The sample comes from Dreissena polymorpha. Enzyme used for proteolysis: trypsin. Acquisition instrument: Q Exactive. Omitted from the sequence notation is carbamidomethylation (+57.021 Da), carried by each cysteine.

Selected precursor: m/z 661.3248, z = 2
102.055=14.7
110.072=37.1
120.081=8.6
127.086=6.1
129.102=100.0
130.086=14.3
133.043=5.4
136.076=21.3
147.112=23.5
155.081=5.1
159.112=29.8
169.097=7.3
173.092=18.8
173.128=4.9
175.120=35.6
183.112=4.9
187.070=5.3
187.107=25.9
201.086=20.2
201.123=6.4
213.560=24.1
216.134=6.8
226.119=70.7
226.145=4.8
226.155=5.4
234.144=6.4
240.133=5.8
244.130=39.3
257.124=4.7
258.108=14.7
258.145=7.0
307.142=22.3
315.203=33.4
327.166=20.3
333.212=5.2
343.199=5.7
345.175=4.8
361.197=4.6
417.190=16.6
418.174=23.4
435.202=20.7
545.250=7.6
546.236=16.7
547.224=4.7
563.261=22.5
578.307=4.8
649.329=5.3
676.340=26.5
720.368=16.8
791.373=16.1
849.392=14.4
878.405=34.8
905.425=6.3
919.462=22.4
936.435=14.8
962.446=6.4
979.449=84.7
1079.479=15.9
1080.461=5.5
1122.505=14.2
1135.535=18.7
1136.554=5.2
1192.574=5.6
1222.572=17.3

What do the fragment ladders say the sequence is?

The neutral mass of the precursor (m/z 661.3248, 2+) is 1320.635 Da.

y ions, from the C-terminus, starting at water plus a proton (19.018):
y1 147.112: +128.094 = K
y2 307.142: +160.030 = C(+57.02)
y3 435.202: +128.060 = Q
y4 563.261: +128.059 = Q
y5 676.340: +113.079 = L/I
y6 791.373: +115.033 = D
y7 878.405: +87.032 = S
y8 979.449: +101.044 = T
y ion 1135.535: +156.086 = maybe R, or G + V; order not shown
y ion 1222.572: +87.037 = S
MH+ exceeds the last y ion by 99.07, corresponding to V

Series: b; read from: N-terminus; start: a proton (1.007):
b2 187.107: +186.100 = maybe S + V; order not shown
b3 244.130: +57.023 = G
b4 343.199: +99.069 = V

Peptide match VSGVTSDIQQCK; calc. mass 1320.634 Da. The masses do not tell L from I, so that choice is not read from the ladders.

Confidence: 99%
Fragment matches:
| m/z | ion |
|---|---|
| 147.112 | y1 |
| 307.142 | y2 |
| 435.202 | y3 |
| 563.261 | y4 |
| 676.340 | y5 |
| 791.373 | y6 |
| 878.405 | y7 |
| 979.449 | y8 |
| 1135.535 | y10 |
| 1222.572 | y11 |
| 187.107 | b2 |
| 244.130 | b3 |
| 343.199 | b4 |
| 129.102 | y1-H2O |
| 130.086 | y1-NH3 |
| 417.190 | y3-H2O |
| 418.174 | y3-NH3 |
| 545.250 | y4-H2O |
| 546.236 | y4-NH3 |
| 169.097 | b2-H2O |
| 226.119 | b3-H2O |
| 159.112 | a2 |
| 216.134 | a3 |
| 315.203 | a4 |
| 173.128 | int. VT-CO |
| 183.112 | int. VT-H2O |
| 201.123 | int. VT |
| 240.133 | int. GVT-H2O |
| 257.124 | int. QQ |
| 258.145 | int. GVT |
| 345.175 | int. SGVT |
| 133.043 | immonium C(cam) |
Probable second peptide in the scan: AEGESEAANMVSK (2+, m/z 661.80): b2 201.086, y2 234.144, b3 258.108, y3 333.212, y6 649.329, y7 720.368, y11 1122.505